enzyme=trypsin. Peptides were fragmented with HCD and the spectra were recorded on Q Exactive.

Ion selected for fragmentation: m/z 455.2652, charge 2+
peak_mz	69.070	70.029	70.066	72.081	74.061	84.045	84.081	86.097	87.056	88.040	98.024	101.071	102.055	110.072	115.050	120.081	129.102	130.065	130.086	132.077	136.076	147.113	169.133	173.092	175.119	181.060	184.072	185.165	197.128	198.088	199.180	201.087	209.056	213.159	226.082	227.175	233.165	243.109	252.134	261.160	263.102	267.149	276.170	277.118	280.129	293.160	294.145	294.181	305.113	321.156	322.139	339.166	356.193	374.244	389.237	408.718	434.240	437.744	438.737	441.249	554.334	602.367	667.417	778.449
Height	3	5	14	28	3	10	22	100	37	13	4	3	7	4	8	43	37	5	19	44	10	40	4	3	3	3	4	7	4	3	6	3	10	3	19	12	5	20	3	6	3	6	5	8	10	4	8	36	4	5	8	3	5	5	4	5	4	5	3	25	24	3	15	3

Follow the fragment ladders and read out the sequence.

The precursor is at m/z 455.2652, its charge is 2+, and its neutral mass is 908.516 Da.

y-ion series, C-terminus onward, starting at 19.018 (water plus a proton):
y1 147.113: +128.095 = K
y2 294.181: +147.068 = F
y3 441.249: +147.068 = F
y4 554.334: +113.085 = L/I
y5 667.417: +113.083 = L/I
Gap between the last y ion and the whole peptide (MH+): 242.11 = a mass that would fit N + Q

Reading the b ions from the N-terminus, with a proton (1.007) as the start:
b2 243.109: +242.102 = a mass that would fit N + Q
b3 356.193: +113.084 = L/I

That gives [gap 242.102]LLFFK; these steps do not settle the rest. I and L are not distinguished.

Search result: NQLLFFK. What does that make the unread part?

Gap 242.102 -> NQ (242.102)
Calculated mass 908.512 Da; observed 908.516 Da.

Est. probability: 0.99
Assigned peaks: 86.097 (imm L/I) | 120.081 (imm F) | 147.113 (y1) | 129.102 (y1-H2O) | 87.056 (a1) | 294.181 (y2) | 441.249 (y3) | 554.334 (y4) | 84.081 (imm K-NH3) | 243.109 (b2) | 130.086 (y1-NH3) | 226.082 (b2-NH3) | 667.417 (y5) | 227.175 (int. LL) | 84.045 (imm Q-NH3) | 261.160 (int. LF) | 199.180 (int. LL-CO) | 356.193 (b3) | 374.244 (int. LLF) | 276.170 (y2-H2O) | 233.165 (int. LF-CO) | 101.071 (imm Q) | 778.449 (y6-NH3) | 339.166 (b3-NH3)